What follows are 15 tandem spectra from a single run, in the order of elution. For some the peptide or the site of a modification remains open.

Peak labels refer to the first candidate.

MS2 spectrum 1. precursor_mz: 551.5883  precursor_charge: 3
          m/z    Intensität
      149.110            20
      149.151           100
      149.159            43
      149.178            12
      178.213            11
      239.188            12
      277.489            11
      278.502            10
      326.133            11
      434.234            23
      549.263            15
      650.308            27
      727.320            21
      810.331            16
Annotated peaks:
y4	434.234
y5	549.263
y6	650.308
y14++	727.320
y7	810.331
Best match: AKPPSSSSTC(+57.02)TDSATR (90%)
Molecular formula: C64H109N21O28S; Monoisotopic mass: 1651.7472 Da; Source protein: Dysbindin (DTNBP1, Q96EV8); Residues: 293-308; Order not shown by the fragments: A1-K2, P3-T9, S13-R16

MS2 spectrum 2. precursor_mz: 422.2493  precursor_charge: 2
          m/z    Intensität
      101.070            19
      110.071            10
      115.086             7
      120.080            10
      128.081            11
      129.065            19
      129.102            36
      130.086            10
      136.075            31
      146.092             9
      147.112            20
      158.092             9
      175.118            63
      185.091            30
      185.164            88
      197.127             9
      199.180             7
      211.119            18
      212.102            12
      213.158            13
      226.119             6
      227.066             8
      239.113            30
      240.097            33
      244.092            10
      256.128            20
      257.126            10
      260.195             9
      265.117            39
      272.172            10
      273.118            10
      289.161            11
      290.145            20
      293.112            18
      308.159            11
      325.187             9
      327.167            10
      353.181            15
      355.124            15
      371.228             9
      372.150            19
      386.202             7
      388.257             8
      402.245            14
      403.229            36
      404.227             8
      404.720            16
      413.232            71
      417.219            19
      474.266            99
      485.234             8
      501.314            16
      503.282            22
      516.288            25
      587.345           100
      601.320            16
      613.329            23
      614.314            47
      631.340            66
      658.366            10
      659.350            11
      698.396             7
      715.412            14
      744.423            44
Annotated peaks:
imm. Q	101.070
y1-H2O	129.102
y1-NH3	130.086
y1	147.112
a2	185.164
b2	213.158
y2	260.195
y3-NH3	371.228
QDQ internal	372.150
y3	388.257
LQDQ internal	485.234
y4	503.282
y5-H2O	613.329
y5-NH3	614.314
y5	631.340
y6	744.423
Best match: VLQDQLK (95%)
Molecular formula: C37H66N10O12; Monoisotopic mass: 842.4862 Da; Source protein: Golgi membrane protein 1 (GOLM1, Q8NBJ4); Residues: 119-125; Order not shown by the fragments: none

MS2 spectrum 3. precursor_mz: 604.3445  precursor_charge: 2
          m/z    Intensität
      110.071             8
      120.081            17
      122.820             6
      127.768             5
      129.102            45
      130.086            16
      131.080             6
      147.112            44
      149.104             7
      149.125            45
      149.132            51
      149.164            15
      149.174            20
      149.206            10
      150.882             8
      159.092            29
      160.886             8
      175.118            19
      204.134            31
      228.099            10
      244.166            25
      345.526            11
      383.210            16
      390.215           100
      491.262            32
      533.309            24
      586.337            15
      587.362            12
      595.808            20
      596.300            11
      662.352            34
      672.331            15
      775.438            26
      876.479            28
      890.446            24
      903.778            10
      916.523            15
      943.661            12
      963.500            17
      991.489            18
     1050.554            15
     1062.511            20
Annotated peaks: no assignments
Best match: no peptide assigned

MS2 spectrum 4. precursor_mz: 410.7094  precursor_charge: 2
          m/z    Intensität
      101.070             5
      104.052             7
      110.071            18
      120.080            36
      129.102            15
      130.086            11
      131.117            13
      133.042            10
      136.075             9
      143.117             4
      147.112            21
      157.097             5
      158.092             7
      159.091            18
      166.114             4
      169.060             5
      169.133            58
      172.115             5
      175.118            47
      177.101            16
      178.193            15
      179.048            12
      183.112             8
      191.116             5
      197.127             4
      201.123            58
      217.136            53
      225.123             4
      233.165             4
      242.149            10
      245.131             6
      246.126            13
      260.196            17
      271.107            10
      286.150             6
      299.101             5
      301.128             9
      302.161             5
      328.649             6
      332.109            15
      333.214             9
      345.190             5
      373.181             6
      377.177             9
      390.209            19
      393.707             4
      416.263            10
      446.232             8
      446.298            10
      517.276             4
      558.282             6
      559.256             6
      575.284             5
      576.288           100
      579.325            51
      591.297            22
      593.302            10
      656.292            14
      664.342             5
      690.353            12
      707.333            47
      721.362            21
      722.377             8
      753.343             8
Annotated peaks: no assignments
Best match: unassigned

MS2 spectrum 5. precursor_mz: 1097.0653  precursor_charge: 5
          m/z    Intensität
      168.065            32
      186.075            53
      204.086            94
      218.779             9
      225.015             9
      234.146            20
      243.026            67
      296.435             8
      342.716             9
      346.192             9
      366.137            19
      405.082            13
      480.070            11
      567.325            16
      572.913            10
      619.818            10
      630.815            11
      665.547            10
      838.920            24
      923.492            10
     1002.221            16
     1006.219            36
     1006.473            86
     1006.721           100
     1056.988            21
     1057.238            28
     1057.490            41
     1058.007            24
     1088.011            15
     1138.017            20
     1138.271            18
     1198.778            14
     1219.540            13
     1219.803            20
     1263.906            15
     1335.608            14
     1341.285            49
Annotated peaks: no assignments
Best match: unidentified

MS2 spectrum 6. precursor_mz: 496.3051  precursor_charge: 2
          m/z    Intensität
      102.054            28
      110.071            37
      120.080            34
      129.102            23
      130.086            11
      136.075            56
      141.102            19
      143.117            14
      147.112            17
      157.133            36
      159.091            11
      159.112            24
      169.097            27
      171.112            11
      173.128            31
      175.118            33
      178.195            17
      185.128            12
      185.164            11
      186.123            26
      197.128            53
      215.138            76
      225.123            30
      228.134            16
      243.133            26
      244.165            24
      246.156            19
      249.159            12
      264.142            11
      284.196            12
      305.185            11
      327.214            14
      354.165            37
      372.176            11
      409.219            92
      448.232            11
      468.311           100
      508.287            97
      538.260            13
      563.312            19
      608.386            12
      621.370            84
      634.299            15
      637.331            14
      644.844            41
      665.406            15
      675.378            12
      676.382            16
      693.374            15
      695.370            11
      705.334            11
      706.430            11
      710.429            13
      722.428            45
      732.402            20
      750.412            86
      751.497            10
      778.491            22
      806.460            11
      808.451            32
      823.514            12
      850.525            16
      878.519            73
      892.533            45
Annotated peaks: no assignments
Best match: unidentified
Some peaks fit a peptide that may have been co-isolated: ELELVYAR [z=2] - y1 175.118, b2 243.133, y2 246.156, b3 372.176, y3 409.219, y4 508.287, y5 621.370, y6 750.412

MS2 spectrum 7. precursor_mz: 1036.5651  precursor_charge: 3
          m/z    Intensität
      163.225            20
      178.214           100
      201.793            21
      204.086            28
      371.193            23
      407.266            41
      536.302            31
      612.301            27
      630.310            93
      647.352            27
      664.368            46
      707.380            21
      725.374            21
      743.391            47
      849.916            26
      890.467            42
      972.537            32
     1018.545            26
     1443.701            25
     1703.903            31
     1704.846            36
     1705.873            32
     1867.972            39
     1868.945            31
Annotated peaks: no assignments
Best match: none found

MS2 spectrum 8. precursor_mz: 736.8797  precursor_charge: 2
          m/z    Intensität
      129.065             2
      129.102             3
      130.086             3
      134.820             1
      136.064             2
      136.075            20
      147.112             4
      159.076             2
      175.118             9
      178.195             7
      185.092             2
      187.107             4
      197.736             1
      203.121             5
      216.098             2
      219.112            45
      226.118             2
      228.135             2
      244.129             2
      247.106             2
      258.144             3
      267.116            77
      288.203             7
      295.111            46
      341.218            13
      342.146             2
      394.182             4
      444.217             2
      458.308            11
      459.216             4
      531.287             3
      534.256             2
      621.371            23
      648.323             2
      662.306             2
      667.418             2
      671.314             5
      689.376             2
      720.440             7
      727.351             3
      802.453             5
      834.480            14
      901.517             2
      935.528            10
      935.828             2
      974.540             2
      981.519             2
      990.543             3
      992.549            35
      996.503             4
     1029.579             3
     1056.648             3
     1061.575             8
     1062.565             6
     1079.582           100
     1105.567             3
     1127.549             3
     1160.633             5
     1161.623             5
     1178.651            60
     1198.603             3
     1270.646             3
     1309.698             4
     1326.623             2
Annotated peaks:
imm. Y	136.075
GT internal	159.076
y1	175.118
VS internal	187.107
TN internal	216.098
VSG-H2O internal	226.118
VSG internal	244.129
a2	267.116
y2	288.203
b2	295.111
b3	394.182
y4	458.308
y10-H2O++	531.287
y5	621.371
y6	720.440
y7	834.480
y8	935.528
y9-H2O	974.540
y9	992.549
y10-H2O	1061.575
y10-NH3	1062.565
y10	1079.582
y11-H2O	1160.633
y11-NH3	1161.623
y11	1178.651
y12	1309.698
Best match: YMVSGTNVYGILR (99%)
Molecular formula: C66H105N17O19S; Monoisotopic mass: 1471.7493 Da; Source protein: GPI-anchor transamidase component GPAA1 (GPAA1, O43292); Residues: 122-134; Order not shown by the fragments: G10-I11

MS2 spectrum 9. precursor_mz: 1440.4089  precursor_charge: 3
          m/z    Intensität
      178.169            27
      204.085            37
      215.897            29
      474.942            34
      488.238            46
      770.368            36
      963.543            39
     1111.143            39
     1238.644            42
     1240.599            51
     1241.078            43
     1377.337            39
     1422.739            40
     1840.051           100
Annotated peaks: no assignments
Best match: unidentified

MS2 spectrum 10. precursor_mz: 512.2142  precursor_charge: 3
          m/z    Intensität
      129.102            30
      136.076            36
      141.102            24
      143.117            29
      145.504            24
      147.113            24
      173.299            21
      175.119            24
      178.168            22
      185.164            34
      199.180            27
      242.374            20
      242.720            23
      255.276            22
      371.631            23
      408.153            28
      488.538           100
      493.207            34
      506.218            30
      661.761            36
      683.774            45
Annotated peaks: no assignments
Best match: unassigned

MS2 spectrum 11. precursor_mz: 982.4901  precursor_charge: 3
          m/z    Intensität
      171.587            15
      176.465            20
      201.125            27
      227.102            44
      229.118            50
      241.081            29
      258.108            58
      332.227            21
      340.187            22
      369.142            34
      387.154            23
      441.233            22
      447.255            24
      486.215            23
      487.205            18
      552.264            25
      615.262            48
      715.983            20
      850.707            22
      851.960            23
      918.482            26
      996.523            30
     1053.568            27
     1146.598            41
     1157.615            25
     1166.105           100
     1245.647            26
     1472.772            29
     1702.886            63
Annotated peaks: no assignments
Best match: no reliable match

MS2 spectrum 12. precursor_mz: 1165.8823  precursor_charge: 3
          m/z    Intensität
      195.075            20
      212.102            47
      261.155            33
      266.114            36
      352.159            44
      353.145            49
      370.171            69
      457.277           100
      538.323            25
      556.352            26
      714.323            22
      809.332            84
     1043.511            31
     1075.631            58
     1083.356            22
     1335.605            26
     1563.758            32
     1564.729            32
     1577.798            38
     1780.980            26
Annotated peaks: no assignments
Best match: no confident match

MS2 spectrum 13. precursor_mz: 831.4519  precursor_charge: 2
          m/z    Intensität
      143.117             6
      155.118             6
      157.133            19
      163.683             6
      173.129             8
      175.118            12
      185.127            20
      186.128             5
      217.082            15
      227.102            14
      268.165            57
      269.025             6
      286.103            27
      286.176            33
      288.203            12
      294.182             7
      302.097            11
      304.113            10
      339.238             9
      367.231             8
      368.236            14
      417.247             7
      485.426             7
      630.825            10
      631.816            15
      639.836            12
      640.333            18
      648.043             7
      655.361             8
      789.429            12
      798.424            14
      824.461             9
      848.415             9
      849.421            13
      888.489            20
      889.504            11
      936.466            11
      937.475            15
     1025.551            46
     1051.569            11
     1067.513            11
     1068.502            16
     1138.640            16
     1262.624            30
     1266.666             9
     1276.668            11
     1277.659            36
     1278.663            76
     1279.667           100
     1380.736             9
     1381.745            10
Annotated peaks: no assignments
Best match: unknown

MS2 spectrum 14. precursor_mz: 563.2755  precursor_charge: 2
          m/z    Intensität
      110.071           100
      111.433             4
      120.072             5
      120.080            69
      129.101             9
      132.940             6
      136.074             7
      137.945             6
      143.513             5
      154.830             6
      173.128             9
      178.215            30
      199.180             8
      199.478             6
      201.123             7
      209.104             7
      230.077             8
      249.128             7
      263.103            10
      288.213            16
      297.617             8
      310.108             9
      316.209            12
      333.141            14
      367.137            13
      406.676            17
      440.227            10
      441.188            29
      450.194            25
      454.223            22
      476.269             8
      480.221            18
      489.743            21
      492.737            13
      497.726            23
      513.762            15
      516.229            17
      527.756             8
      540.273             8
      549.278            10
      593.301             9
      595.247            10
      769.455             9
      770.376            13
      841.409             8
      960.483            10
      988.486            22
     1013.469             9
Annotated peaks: no assignments
Best match: none found

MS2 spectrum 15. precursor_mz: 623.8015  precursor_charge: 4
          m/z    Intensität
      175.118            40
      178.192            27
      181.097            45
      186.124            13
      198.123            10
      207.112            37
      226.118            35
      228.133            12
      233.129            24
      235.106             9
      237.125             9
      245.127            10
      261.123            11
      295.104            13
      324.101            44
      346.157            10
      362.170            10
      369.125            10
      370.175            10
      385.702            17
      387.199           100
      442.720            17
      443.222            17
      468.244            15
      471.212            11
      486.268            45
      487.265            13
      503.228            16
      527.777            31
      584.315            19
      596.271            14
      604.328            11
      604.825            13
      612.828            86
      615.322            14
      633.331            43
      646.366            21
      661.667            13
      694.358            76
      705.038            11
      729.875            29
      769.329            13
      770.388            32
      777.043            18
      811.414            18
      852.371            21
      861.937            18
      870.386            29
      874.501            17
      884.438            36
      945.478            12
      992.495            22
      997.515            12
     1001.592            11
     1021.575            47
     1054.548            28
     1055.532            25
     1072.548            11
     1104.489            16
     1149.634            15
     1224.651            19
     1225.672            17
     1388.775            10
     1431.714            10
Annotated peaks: no assignments
Best match: unassigned
Some peaks fit a peptide that may have been co-isolated: YC(+57.02)GKPYTYAYGLGLNHFVPDR [z=4] - y1 175.118, b2 324.101, y3 387.199, y4 486.268, y5 633.331, b6 769.329, b7 870.386, y7 884.438, y8 997.515, y9 1054.548, b9 1104.489, y11 1224.651

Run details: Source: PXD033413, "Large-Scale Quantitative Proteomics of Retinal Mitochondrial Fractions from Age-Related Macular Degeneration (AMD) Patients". Origin (species): Homo sapiens. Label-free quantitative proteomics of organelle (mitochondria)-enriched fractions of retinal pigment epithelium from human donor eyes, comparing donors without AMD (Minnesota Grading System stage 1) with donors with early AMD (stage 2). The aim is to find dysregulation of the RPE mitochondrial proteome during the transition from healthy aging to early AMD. Protein cleavage by trypsin. Mass spectrometer used: Orbitrap Fusion Lumos.